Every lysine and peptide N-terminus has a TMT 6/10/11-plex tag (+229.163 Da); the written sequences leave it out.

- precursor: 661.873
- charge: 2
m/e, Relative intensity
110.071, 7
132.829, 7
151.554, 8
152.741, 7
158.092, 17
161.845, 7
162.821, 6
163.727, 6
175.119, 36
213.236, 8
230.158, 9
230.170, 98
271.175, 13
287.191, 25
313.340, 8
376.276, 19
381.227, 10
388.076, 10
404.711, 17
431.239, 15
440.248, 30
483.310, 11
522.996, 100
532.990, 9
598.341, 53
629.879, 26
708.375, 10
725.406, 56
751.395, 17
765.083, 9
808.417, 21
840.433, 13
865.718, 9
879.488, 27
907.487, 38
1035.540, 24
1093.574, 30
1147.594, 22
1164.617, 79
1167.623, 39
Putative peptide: GPVDH(+15.99)GVQIR (prob. 0.90)
PTMs: oxidation on H5; Elemental formula: C54[13C]4H96N17[15N]O17; Theoretical neutral mass: 1321.7305 Da; Cleavages seen: 8 of 9; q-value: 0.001; Taxon: Canis lupus; Measured neutral mass: 1321.731 Da; Order taken from the database: P2-V3
Matched peaks:
tag ion 230.170
y6+ 725.406
b4+ 598.341
b7+ 907.487
y1+ 175.119
a7+ 879.488
b1+ 287.191
b8+ 1035.540
b6+ 808.417
b5+ 751.395
b6++ 404.711
y1-NH3+ 158.092
y7+ 840.433
y2-NH3+ 271.175
b3+ 483.310
y6-NH3+ 708.375
H immonium 110.071

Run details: Sample from Canis lupus familiaris. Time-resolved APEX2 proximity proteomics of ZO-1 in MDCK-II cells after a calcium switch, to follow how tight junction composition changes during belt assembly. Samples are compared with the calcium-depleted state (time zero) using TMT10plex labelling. Sample conditions: strain: MDCK-II. Digestion enzyme: trypsin. Note that the instrument was Orbitrap Fusion Lumos.